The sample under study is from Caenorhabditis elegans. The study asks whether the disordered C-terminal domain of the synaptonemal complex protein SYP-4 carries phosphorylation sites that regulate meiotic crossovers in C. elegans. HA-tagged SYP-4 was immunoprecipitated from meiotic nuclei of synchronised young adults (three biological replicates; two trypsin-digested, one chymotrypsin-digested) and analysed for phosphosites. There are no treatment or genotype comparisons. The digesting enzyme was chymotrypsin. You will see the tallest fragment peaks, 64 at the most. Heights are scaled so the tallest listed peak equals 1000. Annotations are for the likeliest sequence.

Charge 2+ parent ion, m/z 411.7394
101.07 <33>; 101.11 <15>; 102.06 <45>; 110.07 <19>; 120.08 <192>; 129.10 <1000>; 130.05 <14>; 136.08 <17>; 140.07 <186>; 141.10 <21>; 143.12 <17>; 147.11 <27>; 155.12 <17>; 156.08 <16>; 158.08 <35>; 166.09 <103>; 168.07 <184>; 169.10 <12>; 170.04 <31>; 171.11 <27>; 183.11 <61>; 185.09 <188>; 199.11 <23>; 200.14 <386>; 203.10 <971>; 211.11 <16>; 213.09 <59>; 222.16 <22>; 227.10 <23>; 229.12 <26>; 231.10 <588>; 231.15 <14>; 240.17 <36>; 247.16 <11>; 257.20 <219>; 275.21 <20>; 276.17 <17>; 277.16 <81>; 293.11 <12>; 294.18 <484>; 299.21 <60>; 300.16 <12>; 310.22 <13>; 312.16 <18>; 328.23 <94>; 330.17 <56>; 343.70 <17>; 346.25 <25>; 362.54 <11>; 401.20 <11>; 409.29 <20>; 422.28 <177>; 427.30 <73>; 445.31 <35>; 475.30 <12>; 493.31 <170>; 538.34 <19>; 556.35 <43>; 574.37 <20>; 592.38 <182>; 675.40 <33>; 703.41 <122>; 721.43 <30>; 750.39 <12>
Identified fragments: y1 +F 166.09 | y2 +K 294.18 | y3 +K 422.28 | y4 +A 493.31 | y4^2+ 247.16 | y5 +V 592.38 | y6 +E 721.43 | b2 +TE 231.10 | b3 +V 330.17 | b4 +A 401.20 | y2-18 276.17 | y2-17 277.16 | y4-18 475.30 | y6-18 703.41 | b2-18 213.09 | b3-18 312.16 | a2 203.10 | internal VA-28 143.12 | internal VA 171.11 | internal AK 200.14 | internal EV-18 211.11 | internal EV 229.12 | internal KK 257.20 | internal VAK 299.21 | internal EVA 300.16 | internal AKK 328.23 | internal VAKK 427.30 | immonium K 101.11 | immonium E 102.06 | immonium F 120.08
Proposed peptides:
* TEVAKKF | confident
Theoretical neutral mass: 821.4647 Da
Precursor mass error: -0.6 ppm
Share of listed intensity explained: 65%
Cleavages seen: 6 of 6
Protein: Protein disulfide-isomerase 1 (pdi-1, Q17967)
Protein positions: 276-282
Species: Caenorhabditis elegans
Neutral mass: 821.464 Da